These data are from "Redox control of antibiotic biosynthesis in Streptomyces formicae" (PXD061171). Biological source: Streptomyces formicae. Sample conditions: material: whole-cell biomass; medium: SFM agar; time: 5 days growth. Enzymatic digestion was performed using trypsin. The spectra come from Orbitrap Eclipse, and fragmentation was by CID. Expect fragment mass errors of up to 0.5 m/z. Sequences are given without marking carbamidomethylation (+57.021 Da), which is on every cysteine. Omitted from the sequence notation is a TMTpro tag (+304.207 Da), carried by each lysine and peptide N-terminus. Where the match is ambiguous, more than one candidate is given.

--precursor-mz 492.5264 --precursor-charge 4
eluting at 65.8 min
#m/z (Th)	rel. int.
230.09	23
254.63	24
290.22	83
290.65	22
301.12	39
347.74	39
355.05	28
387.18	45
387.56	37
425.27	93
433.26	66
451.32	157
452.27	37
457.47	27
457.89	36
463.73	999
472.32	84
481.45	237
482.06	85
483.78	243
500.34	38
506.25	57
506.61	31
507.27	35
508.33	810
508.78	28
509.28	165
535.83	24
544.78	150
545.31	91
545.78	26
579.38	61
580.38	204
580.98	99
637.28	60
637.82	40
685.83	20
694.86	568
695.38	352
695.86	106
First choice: HTIFGEVANDAGK
Certainty: very strong
PTMs: only the fixed ones | Bonds covered: 5 of 12 | Protein match: Peptidyl-prolyl cis-trans isomerase (KY5_4089, A0A291QC88) | Residues: 131-143 | Measured neutral mass: 1966.076 Da
Fragment annotation: {"290.22": "y3 2+", "433.26": "y1-H2O", "451.32": "y1", "452.27": "y1 isotope", "508.33": "y2", "544.78": "b7 2+", "579.38": "y3", "580.38": "b8 2+", "694.86": "b10 2+"}